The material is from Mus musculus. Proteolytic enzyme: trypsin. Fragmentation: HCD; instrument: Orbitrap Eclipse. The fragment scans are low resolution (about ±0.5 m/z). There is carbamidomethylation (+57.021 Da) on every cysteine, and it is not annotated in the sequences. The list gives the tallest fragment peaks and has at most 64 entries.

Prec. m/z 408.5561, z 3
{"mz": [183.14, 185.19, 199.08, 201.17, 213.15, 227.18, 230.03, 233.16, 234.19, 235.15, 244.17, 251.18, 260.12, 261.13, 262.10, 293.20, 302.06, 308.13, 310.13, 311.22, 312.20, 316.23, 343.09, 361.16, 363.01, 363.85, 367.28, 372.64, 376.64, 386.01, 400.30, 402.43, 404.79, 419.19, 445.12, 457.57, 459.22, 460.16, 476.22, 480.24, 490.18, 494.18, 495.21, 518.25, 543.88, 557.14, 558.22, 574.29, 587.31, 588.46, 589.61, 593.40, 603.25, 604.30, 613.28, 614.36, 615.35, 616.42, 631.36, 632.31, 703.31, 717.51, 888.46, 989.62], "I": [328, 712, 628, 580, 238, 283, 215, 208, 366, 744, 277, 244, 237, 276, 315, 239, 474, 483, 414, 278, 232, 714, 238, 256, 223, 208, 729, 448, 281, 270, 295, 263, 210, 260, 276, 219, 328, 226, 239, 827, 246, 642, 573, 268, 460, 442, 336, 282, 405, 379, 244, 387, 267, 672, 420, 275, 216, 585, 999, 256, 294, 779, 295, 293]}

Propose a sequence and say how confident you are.
HPTTGHILGYK - 99%

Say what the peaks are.
b2 (235.15), y2-NH3 (293.20), a3 (308.13), y2 (310.13), b6++ (316.23), y10+++ (363.01), y3 (367.28), b7++ (372.64), b4-H2O (419.19), y8++ (445.12), b5-H2O (476.22), y4 (480.24), b5 (494.18), y10++ (543.88), y5 (593.40), b6 (631.36), b6 isotope (632.31), y8 (888.46), y9 (989.62)

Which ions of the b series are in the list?
b2, b5, b6 and b7.

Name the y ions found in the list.
y2, y3, y4, y5, y8, y9 and y10.

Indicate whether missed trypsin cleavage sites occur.
None.

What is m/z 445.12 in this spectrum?
mz=445.12; ion=y8++; description=the last 8 residues (TGHILGYK), charge 2+